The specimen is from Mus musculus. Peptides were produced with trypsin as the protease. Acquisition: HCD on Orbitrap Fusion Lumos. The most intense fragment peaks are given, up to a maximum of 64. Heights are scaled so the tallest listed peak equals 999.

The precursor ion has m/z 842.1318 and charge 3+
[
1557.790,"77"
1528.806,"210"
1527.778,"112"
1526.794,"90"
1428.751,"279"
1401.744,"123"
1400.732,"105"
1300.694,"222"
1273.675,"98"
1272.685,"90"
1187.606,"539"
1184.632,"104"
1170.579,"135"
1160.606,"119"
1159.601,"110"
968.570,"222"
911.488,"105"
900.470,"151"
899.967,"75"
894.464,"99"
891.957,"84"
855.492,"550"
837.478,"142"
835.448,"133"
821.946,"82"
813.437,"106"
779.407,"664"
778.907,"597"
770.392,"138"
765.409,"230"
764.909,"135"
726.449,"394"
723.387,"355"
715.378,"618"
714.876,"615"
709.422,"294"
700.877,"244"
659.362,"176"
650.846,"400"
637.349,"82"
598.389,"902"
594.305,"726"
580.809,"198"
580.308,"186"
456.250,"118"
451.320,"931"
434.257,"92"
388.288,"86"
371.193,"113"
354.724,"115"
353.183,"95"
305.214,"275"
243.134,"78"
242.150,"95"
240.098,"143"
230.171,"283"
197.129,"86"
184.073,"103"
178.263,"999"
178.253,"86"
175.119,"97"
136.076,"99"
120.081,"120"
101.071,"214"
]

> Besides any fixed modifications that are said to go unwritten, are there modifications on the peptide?
Yes. Modification list: a TMTpro tag on the N-terminus and a TMTpro tag on K15.

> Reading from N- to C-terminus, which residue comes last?
Lysine, symbol K.

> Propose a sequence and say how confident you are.
[+304.2071]-RFSSEFELQQLEQFK[+304.2071] (0.99)

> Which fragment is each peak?
451.320  y1+
598.389  y2+
594.305  b7++
779.407  b10++ iso1
715.378  b9++ iso1
714.876  b9++
778.907  b10++
855.492  y4+
1187.606  b7+
650.846  b8++
726.449  y3+
709.422  y3-NH3+
1428.751  b9+
305.214  cleaved tag
1300.694  b8+
968.570  y5+
101.071  immonium Q
900.470  b12++ iso1
837.478  y4-H2O+
770.392  b10-NH3++
1170.579  b7-NH3+
835.448  b11++
120.081  immonium F
1160.606  a7+ iso1
456.250  b5++
371.193  int(ELQ)
1159.601  a7+
911.488  b5+
894.464  b5-NH3+
353.183  int(ELQ-H2O)
242.150  int(LQ)
1272.685  a8+
243.134  int(EL)
899.967  b12++

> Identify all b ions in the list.
b5, b7, b8, b9, b10, b11 and b12.

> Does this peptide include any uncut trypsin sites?
Yes, 1: after R1.